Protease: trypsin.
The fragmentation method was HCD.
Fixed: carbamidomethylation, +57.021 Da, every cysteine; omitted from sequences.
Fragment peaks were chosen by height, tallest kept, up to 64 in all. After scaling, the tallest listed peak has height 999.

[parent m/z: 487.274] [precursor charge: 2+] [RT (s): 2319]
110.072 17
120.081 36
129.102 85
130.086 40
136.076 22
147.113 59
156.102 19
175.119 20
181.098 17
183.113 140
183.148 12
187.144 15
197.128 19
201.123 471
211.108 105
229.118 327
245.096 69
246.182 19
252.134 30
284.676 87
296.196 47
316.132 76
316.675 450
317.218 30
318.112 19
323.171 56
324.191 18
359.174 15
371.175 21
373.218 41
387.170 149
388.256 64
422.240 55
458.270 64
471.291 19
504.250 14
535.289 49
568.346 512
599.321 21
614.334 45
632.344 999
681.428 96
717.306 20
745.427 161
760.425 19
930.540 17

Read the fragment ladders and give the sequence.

At charge 2+, a precursor m/z of 487.274 gives a neutral mass of 972.533 Da.

The y series goes from the C-terminus, and its starting value is water plus a proton (19.018):
y1 147.113: +128.095 = K
y2 246.182: +99.069 = V
y3 317.218: +71.036 = A
y4 388.256: +71.038 = A
y5 535.289: +147.033 = M(+15.99)
y6 632.344: +97.055 = P
y7 745.427: +113.083 = L/I
Subtract the last y ion from the whole peptide (MH+): 228.11 = a mass that would fit D + L/I, or E + V

Reading, N- to C-terminus: [228.11 Da]LPM(+15.99)AAVK (unresolved stretches are given as masses). Mass does not tell L from I, so L stands for either.

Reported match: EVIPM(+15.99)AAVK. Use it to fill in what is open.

Gap 228.11 -> EV (228.111)
Total: 972.531 Da calculated, 972.533 Da from the precursor.

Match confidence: 99%
Labelled peaks:
y1-H2O	129.102
y1-NH3	130.086
y1	147.113
a2	201.123
b2-H2O	211.108
b2	229.118
internal-PM(+15.99)	245.096
y2	246.182
y6-CH4SO++	284.676
internal-PM(+15.99)A	316.132
y6++	316.675
y3	317.218
b3-H2O	324.191
y7++	373.218
internal-PM(+15.99)AA	387.170
y4	388.256
y5-CH4SO	471.291
y5	535.289
y6-CH4SO	568.346
y6	632.344
y7-CH4SO	681.428
y7	745.427